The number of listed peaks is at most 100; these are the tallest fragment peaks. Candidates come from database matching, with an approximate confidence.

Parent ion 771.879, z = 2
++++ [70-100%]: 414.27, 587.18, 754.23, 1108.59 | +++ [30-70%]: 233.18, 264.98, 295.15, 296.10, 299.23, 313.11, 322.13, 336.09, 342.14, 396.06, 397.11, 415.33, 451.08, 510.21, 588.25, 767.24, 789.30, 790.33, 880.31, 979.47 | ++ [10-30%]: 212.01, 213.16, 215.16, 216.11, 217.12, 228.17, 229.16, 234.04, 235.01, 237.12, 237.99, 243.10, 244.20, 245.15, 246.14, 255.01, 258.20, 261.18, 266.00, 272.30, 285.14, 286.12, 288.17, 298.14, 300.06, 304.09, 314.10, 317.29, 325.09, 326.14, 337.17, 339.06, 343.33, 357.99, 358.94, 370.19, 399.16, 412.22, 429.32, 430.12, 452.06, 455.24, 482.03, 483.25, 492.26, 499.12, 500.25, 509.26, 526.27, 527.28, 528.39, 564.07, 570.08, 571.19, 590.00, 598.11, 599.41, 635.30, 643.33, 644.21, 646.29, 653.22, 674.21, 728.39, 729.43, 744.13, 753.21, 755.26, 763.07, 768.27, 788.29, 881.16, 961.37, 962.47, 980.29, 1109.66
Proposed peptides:
1) SSM[+15.9949]IEVLNSDYIR: 0.90
Modified residues: oxidation on M3 | Calculated monoisotopic mass: 1541.7396 Da | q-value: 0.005 | Protein's organism: Bacillus subtilis | Precursor neutral mass: 1541.743 Da
Fragment ions: 288.17 = y(2), 304.09 = b(3)-H2O, 322.13 = b(3), 451.08 = y(3), 564.07 = b(5), 653.22 = y(5), 728.39 = y(12)^2, 763.07 = prec-H2O^2, 767.24 = y(6), 768.27 = y(6) iso1, 880.31 = y(7), 881.16 = y(7) iso1, 979.47 = y(8), 980.29 = y(8) iso1, 1108.59 = y(9), 1109.66 = y(9) iso1

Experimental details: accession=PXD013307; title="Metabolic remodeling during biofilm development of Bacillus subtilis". The sample material stems from Bacillus subtilis subsp. subtilis NCIB 3610 = ATCC 6051 = DSM 10. The sample: strain: NCIB 3610; material: pellicle biofilm cells; time: 32 h. Digestion: trypsin. Fragment ions were generated by HCD. The fragment scans are low resolution (about ±0.5 m/z).